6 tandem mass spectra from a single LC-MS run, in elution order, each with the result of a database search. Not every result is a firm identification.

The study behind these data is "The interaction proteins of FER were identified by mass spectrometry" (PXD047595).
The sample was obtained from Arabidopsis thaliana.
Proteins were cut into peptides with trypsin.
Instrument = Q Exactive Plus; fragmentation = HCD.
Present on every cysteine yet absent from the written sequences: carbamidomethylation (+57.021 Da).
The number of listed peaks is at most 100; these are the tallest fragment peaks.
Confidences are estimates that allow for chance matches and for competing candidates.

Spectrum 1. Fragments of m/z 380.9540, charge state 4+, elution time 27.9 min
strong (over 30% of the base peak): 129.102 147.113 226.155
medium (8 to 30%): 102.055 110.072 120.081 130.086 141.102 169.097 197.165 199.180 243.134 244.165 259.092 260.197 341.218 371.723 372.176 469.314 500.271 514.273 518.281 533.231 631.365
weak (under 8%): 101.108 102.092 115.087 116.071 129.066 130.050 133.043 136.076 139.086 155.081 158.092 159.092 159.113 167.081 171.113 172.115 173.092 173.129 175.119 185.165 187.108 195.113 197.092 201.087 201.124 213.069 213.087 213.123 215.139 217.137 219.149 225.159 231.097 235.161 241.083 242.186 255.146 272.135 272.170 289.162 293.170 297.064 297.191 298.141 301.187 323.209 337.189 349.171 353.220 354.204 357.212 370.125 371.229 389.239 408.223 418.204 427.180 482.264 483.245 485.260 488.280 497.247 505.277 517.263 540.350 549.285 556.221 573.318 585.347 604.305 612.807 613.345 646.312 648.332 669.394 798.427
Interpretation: APKPAEEEEAPKPK
Confidence in the match: 95%
Lower-ranked matches: APKPAEEEEAKPPK - 5%
The order of two neighbouring residues is in doubt.
Modifications: none | Calculated mass: 1519.7882 Da | Precursor error: -0.9 ppm | Explained intensity: 39% | Measured neutral mass: 1519.787 Da
Marked peaks for the first candidate: 101.108: imm. K | 102.055: imm. E | 129.102: y1-H2O | 130.086: y1-NH3 | 141.102: a2 | 147.113: y1 | 169.097: b2 | 226.155: y2-H2O | 235.161: y4(2+) | 244.165: y2 | 297.191: b3 | 469.314: y4 | 540.350: y5 | 612.807: y11(2+) | 669.394: y6 | 798.427: y7

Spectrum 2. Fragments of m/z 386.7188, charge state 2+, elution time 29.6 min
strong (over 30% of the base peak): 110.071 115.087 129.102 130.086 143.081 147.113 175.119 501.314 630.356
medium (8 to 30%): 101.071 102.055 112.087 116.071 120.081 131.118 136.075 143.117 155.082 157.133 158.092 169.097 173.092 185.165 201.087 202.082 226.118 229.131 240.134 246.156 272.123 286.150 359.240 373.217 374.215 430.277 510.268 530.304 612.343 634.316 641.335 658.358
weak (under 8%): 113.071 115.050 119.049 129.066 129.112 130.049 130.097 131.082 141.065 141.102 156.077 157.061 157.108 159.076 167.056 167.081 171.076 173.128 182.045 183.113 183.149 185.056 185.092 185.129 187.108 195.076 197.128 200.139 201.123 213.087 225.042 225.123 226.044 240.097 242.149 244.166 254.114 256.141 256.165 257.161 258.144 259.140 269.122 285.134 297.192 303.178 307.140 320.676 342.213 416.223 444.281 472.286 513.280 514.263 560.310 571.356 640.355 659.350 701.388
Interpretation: AAEAALAR
Confidence in the match: 50%
Lower-ranked matches: AAEAAIAR - 50%
Leucine and isoleucine cannot be told apart here.
Measured neutral mass: 771.423 Da
Marked peaks for the first candidate: 102.055: imm. E | 112.087: imm. R-NH3 | 115.087: a2 | 129.112: imm. R | 143.081: b2 | 157.108: y1-H2O | 158.092: y1-NH3 | 175.119: y1 | 229.131: y2-NH3 | 246.156: y2 | 254.114: b3-H2O | 256.165: int(AAL) | 272.123: b3 | 342.213: y3-NH3 | 359.240: y3 | 430.277: y4 | 501.314: y5 | 612.343: y6-H2O | 630.356: y6 | 701.388: y7

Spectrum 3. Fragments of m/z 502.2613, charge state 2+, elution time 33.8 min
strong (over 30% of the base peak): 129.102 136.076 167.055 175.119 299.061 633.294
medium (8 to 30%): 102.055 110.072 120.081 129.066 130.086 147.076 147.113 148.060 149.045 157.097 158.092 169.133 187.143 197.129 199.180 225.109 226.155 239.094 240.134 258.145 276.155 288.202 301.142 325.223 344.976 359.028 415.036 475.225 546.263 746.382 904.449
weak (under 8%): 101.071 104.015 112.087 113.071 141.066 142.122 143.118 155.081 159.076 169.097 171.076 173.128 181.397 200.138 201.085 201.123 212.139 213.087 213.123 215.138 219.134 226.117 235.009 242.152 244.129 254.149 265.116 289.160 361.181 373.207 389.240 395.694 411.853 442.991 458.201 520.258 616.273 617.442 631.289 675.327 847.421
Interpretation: VGTISANGER
Confidence in the match: 99%
Modifications: none | Calculated mass: 1002.5094 Da | Precursor error: -1.4 ppm | Explained intensity: 37% | Measured neutral mass: 1002.508 Da
Marked peaks: 102.055: imm. E | 112.087: imm. R-NH3 | 129.102: a2 | 157.097: b2 | 158.092: y1-NH3 | 175.119: y1 | 240.134: b3-H2O | 258.145: b3 | 361.181: y3 | 373.207: int(TISA) | 458.201: y4-NH3 | 475.225: y4 | 546.263: y5 | 616.273: y6-NH3 | 633.294: y6 | 746.382: y7 | 847.421: y8 | 904.449: y9

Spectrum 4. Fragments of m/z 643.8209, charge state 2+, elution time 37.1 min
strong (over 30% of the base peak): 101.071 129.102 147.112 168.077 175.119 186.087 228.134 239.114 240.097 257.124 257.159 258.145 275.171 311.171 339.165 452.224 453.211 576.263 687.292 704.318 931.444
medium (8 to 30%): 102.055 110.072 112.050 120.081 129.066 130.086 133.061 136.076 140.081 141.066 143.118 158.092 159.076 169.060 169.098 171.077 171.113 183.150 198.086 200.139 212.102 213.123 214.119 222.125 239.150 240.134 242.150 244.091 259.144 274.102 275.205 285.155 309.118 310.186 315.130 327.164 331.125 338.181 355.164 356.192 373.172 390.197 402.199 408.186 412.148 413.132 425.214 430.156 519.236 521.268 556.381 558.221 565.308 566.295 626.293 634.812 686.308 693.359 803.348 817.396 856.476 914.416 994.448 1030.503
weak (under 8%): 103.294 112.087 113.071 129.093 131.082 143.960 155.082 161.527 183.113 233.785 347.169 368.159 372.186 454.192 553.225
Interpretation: QGAVNIQGEDQK
Confidence in the match: 99%
Modifications: none | Calculated mass: 1285.6262 Da | Precursor error: +0.8 ppm | Explained intensity: 68% | Measured neutral mass: 1285.627 Da
Marked peaks: 101.071: a1 | 102.055: imm. E | 129.066: int(GA) | 129.102: y1-H2O | 130.086: y1-NH3 | 143.118: int(AV-CO) | 147.112: y1 | 158.092: a2 | 168.077: b2-H2O | 169.060: b2-NH3 | 171.113: int(AV) | 186.087: b2 | 200.139: int(NI-CO) | 214.119: int(VN) | 228.134: int(NI) | 239.114: b3-H2O | 240.097: b3-NH3 | 242.150: int(IQ) | 244.091: int(DQ) | 257.124: b3 | 257.159: y2-H2O | 258.145: y2-NH3 | 275.171: y2 | 285.155: int(AVN) | 315.130: int(QGE) | 338.181: b4-H2O | 339.165: b4-NH3 | 356.192: b4 | 372.186: y3-H2O | 373.172: y3-NH3 | 390.197: y3 | 430.156: int(QGED) | 452.224: b5-H2O | 453.211: b5-NH3 | 519.236: y4 | 565.308: b6-H2O | 566.295: b6-NH3 | 576.263: y5 | 634.812: precursor-H2O(2+) | 686.308: y6-H2O | 687.292: y6-NH3 | 693.359: b7-H2O | 704.318: y6 | 817.396: y7 | 914.416: y8-NH3 | 931.444: y8 | 994.448: b10-H2O

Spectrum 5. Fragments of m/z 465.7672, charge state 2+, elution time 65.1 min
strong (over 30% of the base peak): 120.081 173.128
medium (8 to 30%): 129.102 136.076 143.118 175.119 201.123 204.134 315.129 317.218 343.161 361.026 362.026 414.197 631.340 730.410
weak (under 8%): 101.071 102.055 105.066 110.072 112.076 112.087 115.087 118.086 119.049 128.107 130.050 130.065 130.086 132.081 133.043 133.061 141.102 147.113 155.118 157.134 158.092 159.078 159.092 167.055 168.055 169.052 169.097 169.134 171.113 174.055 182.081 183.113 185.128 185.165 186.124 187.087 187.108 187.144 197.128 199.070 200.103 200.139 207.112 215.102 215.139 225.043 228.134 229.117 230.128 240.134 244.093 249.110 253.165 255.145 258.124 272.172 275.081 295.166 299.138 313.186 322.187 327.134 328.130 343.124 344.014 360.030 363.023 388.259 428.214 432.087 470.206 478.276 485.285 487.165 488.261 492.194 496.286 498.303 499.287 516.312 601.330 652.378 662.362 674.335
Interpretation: SIVDQALGK
Confidence in the match: 99%
Modifications: none | Calculated mass: 929.5182 Da | Precursor error: +1.8 ppm | Explained intensity: 44% | Measured neutral mass: 929.520 Da
Marked peaks: 101.071: imm. Q | 129.102: y1-H2O | 130.086: y1-NH3 | 147.113: y1 | 173.128: a2 | 183.113: b2-H2O | 186.124: y2-H2O | 187.108: y2-NH3 | 201.123: b2 | 204.134: y2 | 313.186: int(QAL) | 315.129: int(DQA) | 317.218: y3 | 343.161: int(VDQ) | 388.259: y4 | 414.197: int(VDQA) | 428.214: int(DQAL) | 499.287: y5-NH3 | 516.312: y5 | 631.340: y6 | 730.410: y7

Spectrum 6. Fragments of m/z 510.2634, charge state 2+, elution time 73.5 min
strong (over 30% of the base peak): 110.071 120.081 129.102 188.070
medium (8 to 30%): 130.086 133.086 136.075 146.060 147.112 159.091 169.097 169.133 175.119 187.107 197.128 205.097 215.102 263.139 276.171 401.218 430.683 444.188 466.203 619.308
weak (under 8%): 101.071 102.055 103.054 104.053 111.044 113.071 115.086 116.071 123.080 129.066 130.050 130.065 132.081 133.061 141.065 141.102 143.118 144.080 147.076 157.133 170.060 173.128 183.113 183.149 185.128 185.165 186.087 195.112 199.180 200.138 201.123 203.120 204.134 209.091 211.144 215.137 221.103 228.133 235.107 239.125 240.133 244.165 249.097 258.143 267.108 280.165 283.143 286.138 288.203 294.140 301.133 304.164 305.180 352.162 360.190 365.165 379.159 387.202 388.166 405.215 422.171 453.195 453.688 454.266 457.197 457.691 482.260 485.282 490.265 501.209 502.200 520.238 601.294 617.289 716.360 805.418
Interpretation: VDFKEPVW
Confidence in the match: 50%
Measured neutral mass: 1018.512 Da
Marked peaks: 102.055: imm. E | 120.081: imm. F | 159.091: imm. W | 187.107: a2 | 205.097: y1 | 215.102: b2 | 304.164: y2 | 387.202: int(FKE-H2O) | 401.218: y3 | 405.215: int(FKE) | 454.266: int(KEPV) | 490.265: b4 | 520.238: int(DFKE) | 601.294: b5-H2O | 619.308: b5 | 716.360: b6 | 805.418: y6